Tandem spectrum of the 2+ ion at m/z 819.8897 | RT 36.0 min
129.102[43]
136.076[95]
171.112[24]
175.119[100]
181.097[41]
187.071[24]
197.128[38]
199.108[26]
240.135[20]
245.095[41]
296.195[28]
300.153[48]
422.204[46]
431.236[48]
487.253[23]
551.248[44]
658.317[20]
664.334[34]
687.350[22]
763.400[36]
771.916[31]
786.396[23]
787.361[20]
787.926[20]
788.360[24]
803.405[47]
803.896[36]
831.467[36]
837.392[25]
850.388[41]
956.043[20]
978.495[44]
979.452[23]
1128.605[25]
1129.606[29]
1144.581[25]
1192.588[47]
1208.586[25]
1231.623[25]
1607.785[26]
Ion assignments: 422.204: y3, 551.248: y4, 664.334: y5, 763.400: y6, 1192.588: y11, 187.071: b2, 300.153: b3, 129.102: y1-H2O, 487.253: y8-H2O 2+
Rank 1: GELM[Oxidation]GGSDIVLEM[Oxidation]QK [99%]
Modifications: oxidation on M4 and oxidation on M13 | Matched intensity: 25% | Bonds covered: 7 of 14 | Precursor neutral mass: 1637.765 Da | Stretches of unproven order: G1-E2, G5-I9, M13-K15

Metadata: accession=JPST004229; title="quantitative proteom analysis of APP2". This one is from Arabidopsis thaliana. Peptides were produced with trypsin as the protease. Fragmentation was carried out by HCD, with Orbitrap Exploris 480 as the instrument.